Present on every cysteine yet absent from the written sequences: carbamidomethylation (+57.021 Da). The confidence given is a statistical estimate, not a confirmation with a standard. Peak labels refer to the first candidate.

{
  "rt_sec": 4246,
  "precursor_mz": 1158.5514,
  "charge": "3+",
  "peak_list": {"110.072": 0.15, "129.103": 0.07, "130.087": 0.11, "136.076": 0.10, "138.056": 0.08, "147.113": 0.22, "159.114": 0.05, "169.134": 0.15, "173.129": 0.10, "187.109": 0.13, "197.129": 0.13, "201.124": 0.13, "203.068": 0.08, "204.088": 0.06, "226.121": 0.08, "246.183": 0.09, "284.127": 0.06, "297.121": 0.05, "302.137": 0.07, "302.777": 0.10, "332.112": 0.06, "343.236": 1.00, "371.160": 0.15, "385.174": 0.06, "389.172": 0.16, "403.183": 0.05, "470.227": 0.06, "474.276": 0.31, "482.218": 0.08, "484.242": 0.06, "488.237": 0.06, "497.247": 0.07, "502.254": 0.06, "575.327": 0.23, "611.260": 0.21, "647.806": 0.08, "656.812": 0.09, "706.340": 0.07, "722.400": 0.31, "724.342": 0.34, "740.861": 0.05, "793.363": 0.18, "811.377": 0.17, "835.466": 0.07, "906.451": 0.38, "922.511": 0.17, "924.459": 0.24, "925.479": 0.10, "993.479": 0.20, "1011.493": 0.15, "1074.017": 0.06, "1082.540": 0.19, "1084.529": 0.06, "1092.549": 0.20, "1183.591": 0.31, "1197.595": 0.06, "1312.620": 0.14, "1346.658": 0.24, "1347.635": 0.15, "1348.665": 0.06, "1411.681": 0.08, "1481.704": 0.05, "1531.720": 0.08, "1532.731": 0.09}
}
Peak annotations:
ion	m/z
y3	343.236
b8-H2O	906.451
b6	724.342
y10	1183.591
y6	722.400
y4	474.276
y11	1346.658
b8	924.459
y5	575.327
y1	147.113
b5	611.260
b9-H2O	993.479
b10-H2O	1092.549
y9	1082.540
b7-H2O	793.363
b7	811.377
y8	922.511
int. PV-CO	169.134
imm. H	110.072
b9	1011.493
b12	1312.620
int. LS	201.124
int. SV	187.109
int. PV	197.129
y1-NH3	130.087
int. LS-CO	173.129
imm. Y	136.076
y13 13C	1532.731
y2	246.183
b12^2+	656.812
b4	482.218
b13	1411.681
b12-H2O^2+	647.806
int. SD	203.068
y13	1531.720
y1-H2O	129.103
int. VSD	302.137
b9-H2O^2+	497.247
b11	1197.595
int. VSD-H2O	284.127
int. SDE	332.112
int. SV-CO	159.114
b14-H2O^2+	740.861
int. SLSD	403.183
Potential peptides:
* ASWHELSISVSDVSLSDEGQYTCSLFTMPVK (99%)
Chemical formula: C152H233N37O52S2; Mass error: +4.5 ppm; Intensity explained: 82%; Bond coverage: 20 of 30; Order taken from the database: A1-H4, V10-S11, S14-E18, G19-Q20, S24-L25

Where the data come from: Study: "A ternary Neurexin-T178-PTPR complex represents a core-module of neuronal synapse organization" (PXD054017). Organisms in this study: Mus musculus and Rattus norvegicus. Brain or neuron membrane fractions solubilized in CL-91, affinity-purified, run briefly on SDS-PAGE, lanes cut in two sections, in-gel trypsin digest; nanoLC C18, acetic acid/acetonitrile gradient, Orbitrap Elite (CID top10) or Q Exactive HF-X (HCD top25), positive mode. Cleavage enzyme: trypsin. Spectra were acquired by HCD fragmentation.